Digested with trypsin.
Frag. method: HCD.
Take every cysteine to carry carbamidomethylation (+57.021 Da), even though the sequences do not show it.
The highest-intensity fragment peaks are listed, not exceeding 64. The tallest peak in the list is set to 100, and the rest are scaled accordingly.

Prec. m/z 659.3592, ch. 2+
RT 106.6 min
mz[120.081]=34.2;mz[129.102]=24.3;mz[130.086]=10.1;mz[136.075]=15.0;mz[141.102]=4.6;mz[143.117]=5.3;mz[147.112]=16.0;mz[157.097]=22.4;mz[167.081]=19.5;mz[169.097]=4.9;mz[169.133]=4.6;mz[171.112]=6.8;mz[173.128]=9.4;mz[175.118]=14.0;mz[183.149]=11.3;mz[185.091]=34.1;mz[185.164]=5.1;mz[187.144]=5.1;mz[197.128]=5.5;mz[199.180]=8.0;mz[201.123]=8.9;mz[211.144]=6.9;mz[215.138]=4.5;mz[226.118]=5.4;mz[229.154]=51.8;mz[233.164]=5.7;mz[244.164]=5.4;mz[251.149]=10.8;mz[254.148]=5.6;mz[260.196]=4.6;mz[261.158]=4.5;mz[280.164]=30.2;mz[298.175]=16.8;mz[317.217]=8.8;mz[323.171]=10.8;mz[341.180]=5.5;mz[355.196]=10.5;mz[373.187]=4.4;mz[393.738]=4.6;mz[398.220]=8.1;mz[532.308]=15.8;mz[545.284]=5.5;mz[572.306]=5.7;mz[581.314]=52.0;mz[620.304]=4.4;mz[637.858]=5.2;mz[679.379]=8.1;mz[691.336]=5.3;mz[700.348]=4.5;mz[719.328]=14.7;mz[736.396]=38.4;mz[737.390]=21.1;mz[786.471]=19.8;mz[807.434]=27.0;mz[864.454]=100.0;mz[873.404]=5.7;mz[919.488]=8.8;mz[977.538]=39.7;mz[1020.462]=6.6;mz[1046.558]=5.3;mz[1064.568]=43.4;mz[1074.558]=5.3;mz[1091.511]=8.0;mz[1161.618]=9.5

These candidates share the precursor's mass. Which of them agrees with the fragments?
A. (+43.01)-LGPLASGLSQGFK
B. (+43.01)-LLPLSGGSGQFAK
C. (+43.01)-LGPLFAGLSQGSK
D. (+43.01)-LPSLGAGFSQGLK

Answer: D, (+43.01)-LPSLGAGFSQGLK.

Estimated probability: 0.99
Assignments: 120.08 -> immonium F, 129.10 -> a(1), 130.09 -> y(1)-NH3, 143.12 -> int LG-CO, 147.11 -> y(1), 157.10 -> b(1), 167.08 -> int PS-H2O, 171.11 -> int LG, 173.13 -> int SL-CO, 185.09 -> int PS, 201.12 -> int SL, 254.15 -> b(2), 260.20 -> y(2), 280.16 -> int PSL-H2O, 298.18 -> int PSL, 317.22 -> y(3), 323.17 -> b(3)-H2O, 341.18 -> b(3), 355.20 -> int PSLG, 532.31 -> y(5), 572.31 -> y(12)-H2O²⁺, 581.31 -> y(12)²⁺, 679.38 -> y(6), 736.40 -> y(7), 807.43 -> y(8), 864.45 -> y(9), 977.54 -> y(10), 1046.56 -> y(11)-H2O, 1064.57 -> y(11), 1161.62 -> y(12)